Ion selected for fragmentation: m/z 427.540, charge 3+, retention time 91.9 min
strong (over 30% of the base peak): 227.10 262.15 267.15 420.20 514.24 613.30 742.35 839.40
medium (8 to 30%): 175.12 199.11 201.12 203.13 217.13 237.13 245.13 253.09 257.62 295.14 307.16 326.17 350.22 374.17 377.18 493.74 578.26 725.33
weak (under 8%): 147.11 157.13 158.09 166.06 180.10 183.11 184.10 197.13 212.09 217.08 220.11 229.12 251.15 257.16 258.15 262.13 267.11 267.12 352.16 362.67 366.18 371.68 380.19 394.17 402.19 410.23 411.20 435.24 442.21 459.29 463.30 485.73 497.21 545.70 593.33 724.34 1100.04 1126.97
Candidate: FFFPEVHDSR (99%)
Modifications: none
Chemical formula: C61H81N15O16
Monoisotopic mass: 1279.5986 Da
Matched intensity: 86%
From protein: Uncharacterized protein (Bd2696, Q6MJS3)
Order not shown by the fragments: none
Fragment matches:
mz,ion
262.15,y2
420.20,y7 2+
267.15,a2
839.40,y7
613.30,y5
742.35,y6
227.10,PE internal
514.24,y4
199.11,PE-CO internal
377.18,y3
257.62,y4 2+
295.14,b2
578.26,PEVHD internal
326.17,PEV internal
245.13,y2-NH3
493.74,y8 2+
201.12,EV-CO internal
253.09,HD internal
237.13,VH internal
374.17,FPE internal
307.16,y5 2+
175.12,y1
362.67,y6-H2O 2+
371.68,y6 2+
724.34,y6-H2O
352.16,VHD internal
497.21,y4-NH3
411.20,y7-H2O 2+
229.12,EV internal
158.09,y1-NH3
366.18,EVH internal
442.21,b3

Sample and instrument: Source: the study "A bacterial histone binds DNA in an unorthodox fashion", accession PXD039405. The sample: organism: Bdellovibrio bacteriovorus; material: cells; extract: whole cell extract; method: Q Exactive, HCD, 120 min gradient. Digested with trypsin. Note that fragmentation was by HCD.